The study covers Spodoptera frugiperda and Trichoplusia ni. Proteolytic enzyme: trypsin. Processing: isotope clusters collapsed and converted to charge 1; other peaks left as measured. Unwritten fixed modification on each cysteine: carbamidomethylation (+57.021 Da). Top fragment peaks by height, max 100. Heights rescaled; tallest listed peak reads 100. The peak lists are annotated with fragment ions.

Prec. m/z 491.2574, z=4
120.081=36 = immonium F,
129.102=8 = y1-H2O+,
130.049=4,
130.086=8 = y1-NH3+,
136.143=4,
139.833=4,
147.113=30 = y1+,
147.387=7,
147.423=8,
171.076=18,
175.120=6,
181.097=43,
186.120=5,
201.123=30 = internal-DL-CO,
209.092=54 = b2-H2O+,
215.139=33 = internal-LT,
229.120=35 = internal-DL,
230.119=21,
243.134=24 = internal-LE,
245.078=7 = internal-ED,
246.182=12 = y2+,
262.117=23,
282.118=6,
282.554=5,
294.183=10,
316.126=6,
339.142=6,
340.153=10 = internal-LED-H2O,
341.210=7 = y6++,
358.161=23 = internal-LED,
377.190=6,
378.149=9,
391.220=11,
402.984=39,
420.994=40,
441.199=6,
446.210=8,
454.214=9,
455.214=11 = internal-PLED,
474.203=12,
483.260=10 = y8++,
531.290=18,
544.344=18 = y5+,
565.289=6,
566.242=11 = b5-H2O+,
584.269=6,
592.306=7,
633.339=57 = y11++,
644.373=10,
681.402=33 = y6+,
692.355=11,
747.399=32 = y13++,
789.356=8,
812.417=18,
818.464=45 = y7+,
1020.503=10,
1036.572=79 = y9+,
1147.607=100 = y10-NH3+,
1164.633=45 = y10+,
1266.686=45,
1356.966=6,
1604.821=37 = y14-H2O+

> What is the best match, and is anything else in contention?
* EPLEDLTQAFHHGQIVK (very high, 99%)

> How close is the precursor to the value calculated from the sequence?
m/z calculated: 491.2574. Resulting error: -0.1 ppm.